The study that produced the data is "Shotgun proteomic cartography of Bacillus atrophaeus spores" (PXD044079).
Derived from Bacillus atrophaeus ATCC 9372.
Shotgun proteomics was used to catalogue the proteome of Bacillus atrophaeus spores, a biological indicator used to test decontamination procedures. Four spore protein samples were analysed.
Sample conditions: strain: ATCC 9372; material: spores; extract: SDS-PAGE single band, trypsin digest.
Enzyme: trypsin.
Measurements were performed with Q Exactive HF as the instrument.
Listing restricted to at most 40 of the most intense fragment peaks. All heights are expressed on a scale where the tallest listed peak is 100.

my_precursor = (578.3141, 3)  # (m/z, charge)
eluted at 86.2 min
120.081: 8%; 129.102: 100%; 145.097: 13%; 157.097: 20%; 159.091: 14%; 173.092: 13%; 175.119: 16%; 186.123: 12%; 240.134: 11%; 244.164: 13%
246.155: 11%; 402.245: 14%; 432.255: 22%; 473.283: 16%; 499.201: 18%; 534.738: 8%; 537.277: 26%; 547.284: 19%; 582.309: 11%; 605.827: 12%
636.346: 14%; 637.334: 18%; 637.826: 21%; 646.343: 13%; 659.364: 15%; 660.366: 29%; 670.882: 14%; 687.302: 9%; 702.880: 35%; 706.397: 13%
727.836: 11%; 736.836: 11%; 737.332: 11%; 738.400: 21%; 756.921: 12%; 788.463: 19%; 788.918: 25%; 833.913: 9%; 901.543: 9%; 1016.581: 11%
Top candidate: GVTALQM[+15.9949]DIKIDGLSR (near certain)
Calculated mass: 1731.9189 Da
Error: +0.9 ppm
Matched intensity: 71%
Backbone bonds with an ion: 12 of 15
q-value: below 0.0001
From protein: Polyribonucleotide nucleotidyltransferase (pnp, A0ABM5LWP3)
Location: 502-517
Peaks accounted for: y1 = 175.12 | y4 = 432.26 | y5 = 547.28 | y6 = 660.37 | y7 = 788.46 | y8 = 901.54 | y9 = 1016.58 | y10^2+ = 582.31 | y11^2+ = 646.34 | y12^2+ = 702.88 | y13^2+ = 738.40 | y14^2+ = 788.92 | b2 = 157.10 | b10^2+ = 537.28 | y11-18^2+ = 637.33 | y11-17^2+ = 637.83 | y12-64^2+ = 670.88 | y13-64^2+ = 706.40 | y14-64^2+ = 756.92 | b3-18 = 240.13 | a2 = 129.10 | internal-TA-28 = 145.10 | internal-TA = 173.09